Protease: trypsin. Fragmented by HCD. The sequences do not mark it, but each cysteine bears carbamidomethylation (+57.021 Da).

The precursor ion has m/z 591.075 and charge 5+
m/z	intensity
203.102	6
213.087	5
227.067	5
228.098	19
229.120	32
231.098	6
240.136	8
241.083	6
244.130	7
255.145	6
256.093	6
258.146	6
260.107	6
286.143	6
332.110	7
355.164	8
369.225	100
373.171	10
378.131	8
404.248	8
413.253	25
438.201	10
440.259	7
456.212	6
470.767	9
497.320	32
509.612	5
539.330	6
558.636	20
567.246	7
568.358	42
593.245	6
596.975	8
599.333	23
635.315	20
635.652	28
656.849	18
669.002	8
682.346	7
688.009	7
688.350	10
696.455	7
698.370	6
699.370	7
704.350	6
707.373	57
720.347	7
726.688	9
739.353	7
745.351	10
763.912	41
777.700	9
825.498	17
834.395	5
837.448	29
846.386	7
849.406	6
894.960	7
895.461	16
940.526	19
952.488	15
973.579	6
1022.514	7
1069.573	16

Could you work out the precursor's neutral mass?
The m/z less the proton mass (1.00728), all multiplied by 5, is 2950.339 Da.

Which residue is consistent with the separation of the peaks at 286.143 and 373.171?
Between the peaks lies a gap of 87.028, matching serine (S), for which the residue mass is 87.032.

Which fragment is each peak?
ion	m/z
y3+ +PPR	369.225
y4+ +K	497.320
y5+ +A	568.358
y6+ +K	696.455
y7+ +E	825.498
y7++	413.253
y8+ +D	940.526
y8++	470.767
y9+ +E	1069.573
y10++ +K	599.333
y11++ +D	656.849
y12++ +T	707.373
y13++ +L	763.912
y13+++	509.612
y14++ +F	837.448
y14+++	558.636
y15++ +D	894.960
y15+++	596.975
y16++ +D	952.488
y16+++	635.315
y17+++ +T	669.002
y18+++ +G	688.009
y20+++ +GD	745.351
b2+ +DL	229.120
b3+ +G	286.143
b4+ +S	373.171
y2-NH3+	255.145
y7-H2O++	404.248
y12-H2O++	698.370
y18-H2O++	1022.514
b4-H2O+	355.164
b5-H2O+	456.212
a3+	258.146
int(TE-CO)	203.102
int(TE-H2O)	213.087
int(TE)	231.098
int(DK)	244.130
int(TDD)	332.110
int(DDF)	378.131
y16+++ iso1	635.652

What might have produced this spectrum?
DLGSTEDGDGTDDFLTDKEDEKAKPPR
Estimated probability: 99%

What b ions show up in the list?
b2, b3 and b4.